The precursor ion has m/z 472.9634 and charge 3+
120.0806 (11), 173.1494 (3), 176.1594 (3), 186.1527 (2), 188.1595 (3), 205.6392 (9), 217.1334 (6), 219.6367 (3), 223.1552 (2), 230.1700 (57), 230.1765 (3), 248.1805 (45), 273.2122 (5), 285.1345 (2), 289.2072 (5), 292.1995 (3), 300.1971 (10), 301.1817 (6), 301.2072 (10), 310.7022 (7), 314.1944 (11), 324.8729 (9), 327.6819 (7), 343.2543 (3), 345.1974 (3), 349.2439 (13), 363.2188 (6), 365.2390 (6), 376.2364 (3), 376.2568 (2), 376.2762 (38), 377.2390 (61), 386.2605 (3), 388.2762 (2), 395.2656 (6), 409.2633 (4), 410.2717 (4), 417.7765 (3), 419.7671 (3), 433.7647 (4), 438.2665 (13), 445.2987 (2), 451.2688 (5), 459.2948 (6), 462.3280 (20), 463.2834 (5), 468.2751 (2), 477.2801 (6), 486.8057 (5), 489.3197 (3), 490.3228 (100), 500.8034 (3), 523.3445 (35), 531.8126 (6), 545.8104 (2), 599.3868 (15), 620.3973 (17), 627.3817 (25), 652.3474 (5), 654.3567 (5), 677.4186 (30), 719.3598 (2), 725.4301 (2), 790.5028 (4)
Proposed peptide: [TMT6plex]-FLHLGPFK[TMT6plex], 99%
Monoisotopic mass: 1415.8695 Da
Mass error: -0.8 ppm
Protein: Cadherin 9 (Cdh9, A0ABK0LDS0)
Residues: 376-383
Precursor neutral mass: 1415.868 Da
Order taken from the database: none
Annotated peaks:
* 120.0806 = F immonium
* 230.1700 = intact tag
* 310.7022 = y3++
* 314.1944 = b3++
* 349.2439 = a1
* 376.2762 = y1
* 377.2390 = b1
* 462.3280 = a2
* 490.3228 = b2
* 523.3445 = y2
* 599.3868 = a3
* 620.3973 = y3
* 627.3817 = b3
* 677.4186 = y4
* 790.5028 = y5

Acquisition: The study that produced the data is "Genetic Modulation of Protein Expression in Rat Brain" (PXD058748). The sample is from Rattus norvegicus. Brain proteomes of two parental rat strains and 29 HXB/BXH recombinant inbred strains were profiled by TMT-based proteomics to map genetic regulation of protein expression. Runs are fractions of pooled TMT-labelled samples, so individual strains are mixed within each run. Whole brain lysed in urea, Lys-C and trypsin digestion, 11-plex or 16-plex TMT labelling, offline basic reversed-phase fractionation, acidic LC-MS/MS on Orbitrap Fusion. Peptides were produced with trypsin as the protease. Instrument and fragmentation method: Orbitrap Fusion, HCD.